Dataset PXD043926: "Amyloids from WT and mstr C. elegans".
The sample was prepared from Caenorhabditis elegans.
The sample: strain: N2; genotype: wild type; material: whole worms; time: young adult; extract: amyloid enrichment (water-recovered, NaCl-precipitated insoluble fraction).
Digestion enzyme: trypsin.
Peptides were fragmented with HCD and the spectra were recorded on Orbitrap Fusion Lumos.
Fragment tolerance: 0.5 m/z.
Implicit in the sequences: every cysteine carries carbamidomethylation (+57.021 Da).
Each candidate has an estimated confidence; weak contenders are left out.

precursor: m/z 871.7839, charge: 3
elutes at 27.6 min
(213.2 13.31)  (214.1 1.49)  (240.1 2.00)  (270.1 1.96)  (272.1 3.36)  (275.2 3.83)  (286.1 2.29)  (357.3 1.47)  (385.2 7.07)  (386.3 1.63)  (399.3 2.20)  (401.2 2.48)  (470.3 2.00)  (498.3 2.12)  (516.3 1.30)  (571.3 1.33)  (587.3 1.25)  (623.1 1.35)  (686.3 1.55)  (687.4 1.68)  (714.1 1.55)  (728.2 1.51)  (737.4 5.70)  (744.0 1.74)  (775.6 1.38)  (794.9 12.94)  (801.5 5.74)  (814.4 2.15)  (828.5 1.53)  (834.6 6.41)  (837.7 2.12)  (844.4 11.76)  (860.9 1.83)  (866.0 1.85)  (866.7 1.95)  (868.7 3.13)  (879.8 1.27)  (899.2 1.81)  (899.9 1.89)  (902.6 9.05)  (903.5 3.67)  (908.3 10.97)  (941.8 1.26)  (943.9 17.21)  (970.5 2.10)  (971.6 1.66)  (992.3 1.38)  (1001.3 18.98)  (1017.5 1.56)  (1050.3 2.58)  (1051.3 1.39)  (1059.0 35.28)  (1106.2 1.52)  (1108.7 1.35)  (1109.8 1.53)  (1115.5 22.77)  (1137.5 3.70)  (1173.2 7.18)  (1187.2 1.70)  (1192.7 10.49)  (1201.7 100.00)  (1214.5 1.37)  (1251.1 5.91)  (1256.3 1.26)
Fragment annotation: b2 (213.2) | y2 (275.2) | b4 (385.2) | b4 isotope (386.3) | b5 (498.3) | y16++ (844.4) | y9 (902.6) | y9 isotope (903.5) | y17++ (908.3) | y18++ (943.9) | y19++ (1001.3) | y20++ (1059.0) | y21++ (1115.5)
Leading candidate: LVGDLDDAQVDVERAN[Deamidated]GVASALEKK
Reliability: 90%
Other possibilities: none
Mods: deamidation on N16 | Chemical formula: C110H185N31O42 | Precursor mass error: +0.2 ppm | Backbone bonds with an ion: 9 of 24 | Organism: Caenorhabditis elegans | Order not fixed by the main ion series: L1-V2, G3-D4, V10-N16, G17-E23